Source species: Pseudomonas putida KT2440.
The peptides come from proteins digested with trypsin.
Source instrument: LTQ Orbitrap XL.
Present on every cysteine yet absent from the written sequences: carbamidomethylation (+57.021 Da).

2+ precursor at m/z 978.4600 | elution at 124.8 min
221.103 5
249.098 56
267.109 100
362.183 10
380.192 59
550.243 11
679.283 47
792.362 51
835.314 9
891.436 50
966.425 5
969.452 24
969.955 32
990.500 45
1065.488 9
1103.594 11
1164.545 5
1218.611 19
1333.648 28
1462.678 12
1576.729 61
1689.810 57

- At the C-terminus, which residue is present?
  Arginine (R).

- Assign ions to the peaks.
  249.098 [b2-H2O], 267.109 [b2], 362.183 [b3-H2O], 380.192 [b3], 550.243 [y4], 679.283 [y5], 792.362 [y6], 835.314 [b7-H2O], 891.436 [y7], 966.425 [b8], 969.452 [p-H2O++], 969.955 [p-NH3++], 990.500 [y8], 1065.488 [b9], 1103.594 [y9], 1164.545 [b10], 1218.611 [y10], 1333.648 [y11], 1462.678 [y12], 1576.729 [y13], 1689.810 [y14]

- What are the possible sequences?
  EHLNEDDIVVIECSQR - confident, 99%

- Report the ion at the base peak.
  m/z 267.109 is assigned as b2, that is, the first 2 residues (EH), charge 1+.

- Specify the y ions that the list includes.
  y4, y5, y6, y7, y8, y9, y10, y11, y12, y13 and y14.

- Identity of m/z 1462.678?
  m/z 1462.678 is due to y12, that is, the last 12 residues (EDDIVVIECSQR), charge 1+.